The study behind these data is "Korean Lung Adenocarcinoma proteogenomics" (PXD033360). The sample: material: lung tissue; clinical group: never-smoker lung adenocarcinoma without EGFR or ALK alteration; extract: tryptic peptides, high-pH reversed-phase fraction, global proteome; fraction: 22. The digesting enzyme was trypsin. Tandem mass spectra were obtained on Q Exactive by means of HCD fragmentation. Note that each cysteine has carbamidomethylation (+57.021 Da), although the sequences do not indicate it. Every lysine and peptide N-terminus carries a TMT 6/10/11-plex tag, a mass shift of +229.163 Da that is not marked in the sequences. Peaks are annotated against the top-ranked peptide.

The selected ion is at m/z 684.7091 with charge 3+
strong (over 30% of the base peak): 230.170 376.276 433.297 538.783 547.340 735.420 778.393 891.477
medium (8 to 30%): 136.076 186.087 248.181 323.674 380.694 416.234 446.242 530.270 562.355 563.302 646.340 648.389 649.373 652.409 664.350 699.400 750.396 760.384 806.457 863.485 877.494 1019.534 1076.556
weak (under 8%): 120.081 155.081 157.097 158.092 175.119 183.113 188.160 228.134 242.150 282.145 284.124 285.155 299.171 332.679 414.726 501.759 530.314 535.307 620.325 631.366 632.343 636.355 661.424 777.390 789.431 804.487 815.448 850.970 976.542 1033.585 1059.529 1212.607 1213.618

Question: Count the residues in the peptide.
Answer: It contains 16 residues.

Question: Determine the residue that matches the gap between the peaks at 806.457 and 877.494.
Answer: For a gap of 71.037, the match is alanine (A), with residue mass 71.037.

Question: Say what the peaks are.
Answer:
m/z 778.393: b5
m/z 230.170: tag ion
m/z 433.297: y2
m/z 547.340: y3
m/z 891.477: b6
m/z 376.276: y1
m/z 735.420: y5
m/z 1076.556: b8
m/z 806.457: y6
m/z 563.302: b3
m/z 877.494: y7
m/z 664.350: b4
m/z 648.389: y4
m/z 1019.534: b7
m/z 416.234: b2
m/z 863.485: a6
m/z 646.340: b4-18
m/z 750.396: a5
m/z 186.087: internal-QG
m/z 760.384: b5-18
m/z 120.081: F immonium
m/z 1033.585: y9
m/z 228.134: internal-NL
m/z 242.150: internal-LQ
m/z 530.314: y3-17
m/z 636.355: a4
m/z 1059.529: b8-17
m/z 535.307: a3
m/z 157.097: internal-GV
m/z 789.431: y6-17
m/z 158.092: internal-QG-28
m/z 285.155: internal-QGV
m/z 299.171: internal-LQG
m/z 631.366: y4-17

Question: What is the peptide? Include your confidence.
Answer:
* GEFTNLQGVAASTNGK (very high)

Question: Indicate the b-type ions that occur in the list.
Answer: b2, b3, b4, b5, b6, b7 and b8.

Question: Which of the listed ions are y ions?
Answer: y1, y2, y3, y4, y5, y6, y7 and y9.

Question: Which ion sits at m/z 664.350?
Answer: Ion b4 is the peak at m/z 664.350: the first 4 residues (GEFT), charge 1+.